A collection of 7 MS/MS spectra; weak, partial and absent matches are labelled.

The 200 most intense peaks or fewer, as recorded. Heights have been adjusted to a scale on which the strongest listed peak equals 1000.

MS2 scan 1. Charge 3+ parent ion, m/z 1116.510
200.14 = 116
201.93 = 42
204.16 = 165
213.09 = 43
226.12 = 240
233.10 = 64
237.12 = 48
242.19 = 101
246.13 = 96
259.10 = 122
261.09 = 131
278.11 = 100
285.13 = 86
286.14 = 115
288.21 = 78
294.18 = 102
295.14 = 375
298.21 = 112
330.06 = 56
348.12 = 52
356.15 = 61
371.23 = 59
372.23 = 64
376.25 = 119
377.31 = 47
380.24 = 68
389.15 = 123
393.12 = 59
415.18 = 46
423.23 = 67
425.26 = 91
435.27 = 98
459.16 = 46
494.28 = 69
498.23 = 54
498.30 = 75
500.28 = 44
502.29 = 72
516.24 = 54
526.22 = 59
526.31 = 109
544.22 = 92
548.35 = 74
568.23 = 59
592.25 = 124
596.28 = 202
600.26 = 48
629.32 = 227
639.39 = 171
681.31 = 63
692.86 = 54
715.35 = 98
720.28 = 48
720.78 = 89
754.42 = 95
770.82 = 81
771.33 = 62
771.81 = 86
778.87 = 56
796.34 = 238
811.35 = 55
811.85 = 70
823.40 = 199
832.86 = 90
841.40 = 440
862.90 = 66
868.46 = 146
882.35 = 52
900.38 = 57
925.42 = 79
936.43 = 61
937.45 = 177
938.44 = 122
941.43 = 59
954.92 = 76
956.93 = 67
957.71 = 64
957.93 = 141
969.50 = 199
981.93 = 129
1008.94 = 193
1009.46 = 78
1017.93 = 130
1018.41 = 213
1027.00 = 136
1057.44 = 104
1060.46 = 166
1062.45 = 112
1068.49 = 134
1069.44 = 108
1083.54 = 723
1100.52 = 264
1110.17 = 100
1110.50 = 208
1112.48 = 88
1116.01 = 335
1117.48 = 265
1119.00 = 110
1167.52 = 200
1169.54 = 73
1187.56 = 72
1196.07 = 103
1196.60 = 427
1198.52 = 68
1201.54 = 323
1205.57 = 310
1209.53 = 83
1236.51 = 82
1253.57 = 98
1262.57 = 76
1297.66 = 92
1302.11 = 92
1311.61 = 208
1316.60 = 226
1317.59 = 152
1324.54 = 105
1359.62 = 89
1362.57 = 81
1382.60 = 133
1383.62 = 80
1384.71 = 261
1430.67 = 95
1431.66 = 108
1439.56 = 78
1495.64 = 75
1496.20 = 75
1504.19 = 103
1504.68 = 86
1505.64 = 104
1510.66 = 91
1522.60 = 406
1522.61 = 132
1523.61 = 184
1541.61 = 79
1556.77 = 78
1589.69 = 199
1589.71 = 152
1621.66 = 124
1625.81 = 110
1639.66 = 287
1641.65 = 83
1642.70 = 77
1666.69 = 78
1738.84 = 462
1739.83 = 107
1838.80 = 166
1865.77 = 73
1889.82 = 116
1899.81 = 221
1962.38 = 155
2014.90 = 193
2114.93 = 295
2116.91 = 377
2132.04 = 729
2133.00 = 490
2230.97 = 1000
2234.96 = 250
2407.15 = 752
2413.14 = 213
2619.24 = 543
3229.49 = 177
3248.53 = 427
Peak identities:
242.19: b2
288.21: y2
356.15: int EEP
371.23: b3
425.26: y3
500.28: b4
526.31: y4
629.32: b5
639.39: y5
692.86: y12(2+)
754.42: y6
823.40: b7-H2O
841.40: b7
868.46: y7
938.44: b8
969.50: y8
1027.00: y18-H3PO4(2+)
1083.54: y9
1110.17: prec-H2O(3+)
1253.57: y21(2+)
1297.66: y11
1359.62: y23(2+)
1382.60: b11
1384.71: y12
1504.19: y26-H3PO4(2+)
1510.66: b12
1556.77: y14
1625.81: y15-H3PO4
1738.84: y16-H3PO4
2133.00: y18-H2O
Assignment: IKEEEPDPEEWQLS(ph)GDSTLNTNDLTHLR isolated at M+1 (0.95)
Matched intensity: 21%
Taxon: Homo sapiens
Measured neutral mass: 3346.508 Da (M+1 peak)

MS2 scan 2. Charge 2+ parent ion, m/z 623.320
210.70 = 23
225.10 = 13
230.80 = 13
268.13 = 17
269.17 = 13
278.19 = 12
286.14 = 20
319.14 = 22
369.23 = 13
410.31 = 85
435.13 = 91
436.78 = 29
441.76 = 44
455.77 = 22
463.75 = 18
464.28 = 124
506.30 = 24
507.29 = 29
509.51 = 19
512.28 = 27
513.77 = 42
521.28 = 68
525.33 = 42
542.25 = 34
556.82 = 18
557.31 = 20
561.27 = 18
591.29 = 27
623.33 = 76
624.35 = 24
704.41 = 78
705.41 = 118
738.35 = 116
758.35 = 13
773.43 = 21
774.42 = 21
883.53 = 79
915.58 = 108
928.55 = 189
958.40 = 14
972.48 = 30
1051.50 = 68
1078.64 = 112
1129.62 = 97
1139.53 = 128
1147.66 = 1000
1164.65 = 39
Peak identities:
278.19: y2
410.31: y3
738.35: b6-H3PO4
915.58: y7
1078.64: y8
Assignment: S(ph)YR(+6)DLDK(+4)PR(+6) (0.45)
Measured neutral mass: 1244.625 Da

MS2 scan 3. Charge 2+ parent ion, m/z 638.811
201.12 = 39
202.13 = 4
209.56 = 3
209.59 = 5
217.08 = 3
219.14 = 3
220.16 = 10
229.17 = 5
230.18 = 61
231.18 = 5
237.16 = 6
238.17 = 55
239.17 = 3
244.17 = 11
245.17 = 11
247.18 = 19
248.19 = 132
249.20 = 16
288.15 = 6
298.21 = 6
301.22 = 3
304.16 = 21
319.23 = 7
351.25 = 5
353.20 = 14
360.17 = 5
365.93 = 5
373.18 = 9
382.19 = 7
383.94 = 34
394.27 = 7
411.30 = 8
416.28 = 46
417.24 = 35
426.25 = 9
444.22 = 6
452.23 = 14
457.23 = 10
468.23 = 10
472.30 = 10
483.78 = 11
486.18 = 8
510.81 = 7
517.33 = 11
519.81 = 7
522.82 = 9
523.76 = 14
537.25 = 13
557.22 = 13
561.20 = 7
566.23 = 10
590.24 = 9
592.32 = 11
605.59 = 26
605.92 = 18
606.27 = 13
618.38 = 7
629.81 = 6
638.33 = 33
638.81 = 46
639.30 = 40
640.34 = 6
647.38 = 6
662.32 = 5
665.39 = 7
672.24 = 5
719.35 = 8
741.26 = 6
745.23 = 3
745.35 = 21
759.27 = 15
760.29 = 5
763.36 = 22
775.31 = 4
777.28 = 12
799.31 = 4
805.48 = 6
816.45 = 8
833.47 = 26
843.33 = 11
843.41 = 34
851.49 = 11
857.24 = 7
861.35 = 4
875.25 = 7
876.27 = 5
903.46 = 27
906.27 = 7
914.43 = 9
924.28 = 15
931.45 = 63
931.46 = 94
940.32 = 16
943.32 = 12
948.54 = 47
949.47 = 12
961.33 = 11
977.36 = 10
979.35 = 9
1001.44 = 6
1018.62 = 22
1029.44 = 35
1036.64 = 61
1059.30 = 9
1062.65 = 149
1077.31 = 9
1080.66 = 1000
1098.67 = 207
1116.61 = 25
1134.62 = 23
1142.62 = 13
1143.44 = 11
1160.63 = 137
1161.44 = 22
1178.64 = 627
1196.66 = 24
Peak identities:
230.18: y2-H2O
231.18: y2-H2O 13C
248.19: y2
249.20: y2 13C
301.22: y3-H2O
319.23: y3
382.19: b6-H3PO4(2+)
394.27: b3-H3PO4
416.28: y4
517.33: y5
618.38: y6
629.81: prec-H2O(2+)
638.81: prec(2+)
662.32: b5-H3PO4
760.29: b5
763.36: b6-H3PO4
843.33: b6-H2O
861.35: b6
931.46: b8-H3PO4
1001.44: a8
1029.44: b8
Assignment: R(+6)S(ph)R(+6)S(ph)TTPAPK(+4) (0.40) / R(+6)S(ph)R(+6)ST(ph)TPAPK(+4) (0.15) / R(+6)SR(+6)S(ph)T(ph)TPAPK(+4) (0.10) / R(+6)S(ph)R(+6)STT(ph)PAPK(+4) (0.05)
Measured neutral mass: 1275.607 Da

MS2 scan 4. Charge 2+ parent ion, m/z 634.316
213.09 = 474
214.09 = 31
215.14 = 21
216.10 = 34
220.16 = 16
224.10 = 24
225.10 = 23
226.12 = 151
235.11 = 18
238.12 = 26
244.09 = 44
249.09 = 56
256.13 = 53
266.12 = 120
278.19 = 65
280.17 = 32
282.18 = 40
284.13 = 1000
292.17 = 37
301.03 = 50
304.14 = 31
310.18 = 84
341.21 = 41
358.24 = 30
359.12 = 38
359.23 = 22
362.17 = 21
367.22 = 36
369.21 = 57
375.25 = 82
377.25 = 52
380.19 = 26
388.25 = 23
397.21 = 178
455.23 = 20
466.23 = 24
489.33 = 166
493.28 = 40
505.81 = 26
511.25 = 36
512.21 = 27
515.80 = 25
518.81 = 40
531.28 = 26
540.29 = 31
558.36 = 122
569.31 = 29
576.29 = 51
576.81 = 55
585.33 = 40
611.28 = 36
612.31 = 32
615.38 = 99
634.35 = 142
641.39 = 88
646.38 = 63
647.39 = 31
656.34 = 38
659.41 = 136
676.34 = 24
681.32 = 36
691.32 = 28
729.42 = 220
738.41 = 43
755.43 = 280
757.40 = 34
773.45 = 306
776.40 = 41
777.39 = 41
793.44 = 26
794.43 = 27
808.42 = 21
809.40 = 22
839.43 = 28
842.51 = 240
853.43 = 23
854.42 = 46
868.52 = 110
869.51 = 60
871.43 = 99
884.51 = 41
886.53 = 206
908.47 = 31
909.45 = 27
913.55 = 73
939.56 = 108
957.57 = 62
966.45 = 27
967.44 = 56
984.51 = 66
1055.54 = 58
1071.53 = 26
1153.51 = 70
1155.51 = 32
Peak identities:
213.09: b2
214.09: b2 13C
216.10: int NT
226.12: int PQ
256.13: a3
266.12: b3-H2O
282.18: int PAL
284.13: b3
358.24: y3-H2O
359.23: y3-NH3
369.21: a4
397.21: b4
489.33: y4
511.25: b5
558.36: y5-H3PO4
576.81: y10(2+)
585.33: prec-H3PO4(2+)
612.31: b6
656.34: y5
659.41: y6-H3PO4
681.32: b7-H3PO4
757.40: y6
773.45: y7-H3PO4
853.43: y7-H2O
871.43: y7
886.53: y8-H3PO4
957.57: y9-H3PO4
984.51: y8
1055.54: y9
Assignment: DPALNTS(ph)LPQK(+4) (0.98)
Matched intensity: 52%
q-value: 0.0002
Taxon: Homo sapiens
Measured neutral mass: 1266.617 Da

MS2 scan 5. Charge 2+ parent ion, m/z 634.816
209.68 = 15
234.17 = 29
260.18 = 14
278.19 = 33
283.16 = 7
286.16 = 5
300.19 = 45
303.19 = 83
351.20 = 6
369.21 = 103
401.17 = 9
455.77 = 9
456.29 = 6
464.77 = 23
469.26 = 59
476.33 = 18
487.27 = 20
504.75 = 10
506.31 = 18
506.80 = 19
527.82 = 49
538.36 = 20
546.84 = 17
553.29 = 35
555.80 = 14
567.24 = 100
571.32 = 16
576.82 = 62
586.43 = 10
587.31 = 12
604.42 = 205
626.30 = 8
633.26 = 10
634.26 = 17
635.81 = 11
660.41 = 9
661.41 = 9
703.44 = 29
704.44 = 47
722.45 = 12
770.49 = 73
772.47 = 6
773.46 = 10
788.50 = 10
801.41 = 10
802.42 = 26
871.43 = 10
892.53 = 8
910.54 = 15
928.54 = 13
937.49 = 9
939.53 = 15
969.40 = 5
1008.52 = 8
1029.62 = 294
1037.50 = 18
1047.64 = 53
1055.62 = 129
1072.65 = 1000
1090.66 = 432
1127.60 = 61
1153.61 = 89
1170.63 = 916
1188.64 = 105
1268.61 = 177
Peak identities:
234.17: b2
303.19: b3-H3PO4
401.17: b3
567.24: b5-H3PO4
604.42: y5
626.30: prec-NH3(2+)
770.49: y7-H3PO4
937.49: y8-H3PO4
1008.52: y9-H3PO4
Assignment: R(+6)AS(ph)PS(ph)PPPK(+4)R(+6) (0.80)
Measured neutral mass: 1267.617 Da

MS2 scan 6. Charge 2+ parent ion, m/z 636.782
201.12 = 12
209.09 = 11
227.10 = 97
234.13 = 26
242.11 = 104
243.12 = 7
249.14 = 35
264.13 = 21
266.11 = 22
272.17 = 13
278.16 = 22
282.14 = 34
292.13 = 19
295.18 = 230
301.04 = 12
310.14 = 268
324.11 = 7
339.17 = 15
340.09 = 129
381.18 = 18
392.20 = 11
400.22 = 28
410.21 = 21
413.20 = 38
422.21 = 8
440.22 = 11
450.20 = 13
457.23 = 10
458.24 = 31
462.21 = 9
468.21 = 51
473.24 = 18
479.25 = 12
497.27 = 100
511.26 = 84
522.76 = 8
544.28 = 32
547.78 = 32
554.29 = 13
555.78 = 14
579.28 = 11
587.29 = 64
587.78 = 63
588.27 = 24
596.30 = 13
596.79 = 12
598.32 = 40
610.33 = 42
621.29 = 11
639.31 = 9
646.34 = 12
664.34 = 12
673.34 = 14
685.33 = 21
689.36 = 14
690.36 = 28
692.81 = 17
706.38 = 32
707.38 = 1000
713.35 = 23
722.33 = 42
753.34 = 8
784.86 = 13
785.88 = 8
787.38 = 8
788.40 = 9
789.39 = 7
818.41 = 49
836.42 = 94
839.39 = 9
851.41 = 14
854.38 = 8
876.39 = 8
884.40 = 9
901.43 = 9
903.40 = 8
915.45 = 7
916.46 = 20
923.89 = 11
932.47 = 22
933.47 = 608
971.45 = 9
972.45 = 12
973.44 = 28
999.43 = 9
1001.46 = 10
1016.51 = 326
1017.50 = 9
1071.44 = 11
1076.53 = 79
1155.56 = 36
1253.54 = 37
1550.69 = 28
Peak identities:
201.12: int VT
209.09: int PE-H2O
227.10: int PE
242.11: b3-H3PO4
243.12: b3-H3PO4 13C
278.16: y2-NH3
295.18: y2
339.17: b4-H3PO4
340.09: b3
410.21: y3
413.20: int PVTD
458.24: y8-H2O(2+)
468.21: b5-H3PO4
511.26: y4
544.28: y10-H3PO4(2+)
610.33: y5
664.34: b7-H3PO4
690.36: y6-NH3
707.38: y6
818.41: y7-H2O
836.42: y7
916.46: y8-NH3
933.47: y8
1016.51: y9-H3PO4
Assignment: SAT(ph)PEPVTDNR(+6) (0.98)
Matched intensity: 66%
Taxon: Homo sapiens
Measured neutral mass: 1271.549 Da

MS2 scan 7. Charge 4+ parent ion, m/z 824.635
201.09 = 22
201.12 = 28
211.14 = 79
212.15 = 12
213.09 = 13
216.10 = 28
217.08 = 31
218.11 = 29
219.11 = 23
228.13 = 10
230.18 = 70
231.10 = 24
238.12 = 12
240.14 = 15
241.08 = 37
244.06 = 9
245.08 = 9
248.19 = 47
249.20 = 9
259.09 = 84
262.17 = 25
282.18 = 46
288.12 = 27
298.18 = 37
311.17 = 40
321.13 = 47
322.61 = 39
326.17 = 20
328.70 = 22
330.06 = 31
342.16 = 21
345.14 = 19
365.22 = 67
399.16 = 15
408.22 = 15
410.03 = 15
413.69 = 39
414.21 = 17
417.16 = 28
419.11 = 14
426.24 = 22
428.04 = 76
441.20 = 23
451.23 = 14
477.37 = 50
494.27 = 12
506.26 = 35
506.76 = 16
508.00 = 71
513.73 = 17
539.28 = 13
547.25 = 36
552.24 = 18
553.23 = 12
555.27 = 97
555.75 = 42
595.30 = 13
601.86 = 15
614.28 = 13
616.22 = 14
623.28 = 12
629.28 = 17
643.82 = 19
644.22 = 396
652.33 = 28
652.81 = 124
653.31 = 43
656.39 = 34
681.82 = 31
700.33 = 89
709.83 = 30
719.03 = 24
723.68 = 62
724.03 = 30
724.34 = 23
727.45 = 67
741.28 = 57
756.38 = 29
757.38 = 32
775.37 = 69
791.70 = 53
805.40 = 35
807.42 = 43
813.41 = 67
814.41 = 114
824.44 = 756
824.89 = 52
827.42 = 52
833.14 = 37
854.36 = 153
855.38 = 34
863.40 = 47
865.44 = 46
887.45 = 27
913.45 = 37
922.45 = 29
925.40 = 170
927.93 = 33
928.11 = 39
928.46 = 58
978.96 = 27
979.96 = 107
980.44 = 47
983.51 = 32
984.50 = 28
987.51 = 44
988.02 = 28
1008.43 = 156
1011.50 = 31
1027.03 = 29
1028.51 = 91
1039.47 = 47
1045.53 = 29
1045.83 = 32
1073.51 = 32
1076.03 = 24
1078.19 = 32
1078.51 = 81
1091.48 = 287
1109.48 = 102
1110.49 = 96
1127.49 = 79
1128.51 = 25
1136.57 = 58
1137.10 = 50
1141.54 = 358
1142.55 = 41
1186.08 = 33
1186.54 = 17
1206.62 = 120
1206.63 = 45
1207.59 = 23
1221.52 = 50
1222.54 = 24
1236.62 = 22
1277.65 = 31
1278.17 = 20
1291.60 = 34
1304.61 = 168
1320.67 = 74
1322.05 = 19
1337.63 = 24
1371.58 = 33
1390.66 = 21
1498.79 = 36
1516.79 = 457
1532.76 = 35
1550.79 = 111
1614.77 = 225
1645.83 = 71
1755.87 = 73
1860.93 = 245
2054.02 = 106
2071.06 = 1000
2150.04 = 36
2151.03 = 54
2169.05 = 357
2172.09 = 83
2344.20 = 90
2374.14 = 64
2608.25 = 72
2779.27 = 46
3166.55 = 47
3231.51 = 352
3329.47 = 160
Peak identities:
211.14: int PL
212.15: int PL 13C
282.18: int PLA
321.13: b4-H3PO4
322.61: b6(2+)
326.17: int EPV
414.21: b9-H3PO4(2+)
419.11: b4
426.24: int SPQL
441.20: int EPVN(deam)
513.73: b10(2+)
616.22: a6
644.22: b6
741.28: b7
756.38: b8-H3PO4
827.42: b9-H3PO4
854.36: b8
887.45: y15-H2O(2+)
925.40: b9
979.96: y16(2+)
987.51: y17-H3PO4(2+)
988.02: y17-H3PO4(2+) 13C
1008.43: b10-H2O
1109.48: b11-H2O
1127.49: b11
1186.08: y20(2+)
1206.62: y10-NH3
1320.67: y11-H2O
1337.63: b13
1516.79: y13-H2O
1645.83: y14-H2O
1860.93: y16-H3PO4
2071.06: y18-H3PO4
2151.03: y18-H2O
2169.05: y18
2344.20: y21-H3PO4
Assignment: HGGS(ph)PQPLATTPLS(ph)QEPVN(deam)PSPQLFM(ox)FLK (0.40) / HGGS(ph)PQPLATTPLS(ph)QEPVNPSPQ(deam)LFM(ox)FLK (0.10) / HGGS(ph)PQPLATTPLS(ph)Q(deam)EPVNPSPQLFM(ox)FLK (0.10)
Measured neutral mass: 3294.511 Da

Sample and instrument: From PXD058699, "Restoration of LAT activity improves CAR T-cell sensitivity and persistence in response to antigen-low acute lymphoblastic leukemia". Biological source: Homo sapiens. Proteolysis: trypsin. Note that the instrument was Q Exactive HF-X. The software merged each recognised isotope cluster into one peak at charge 1.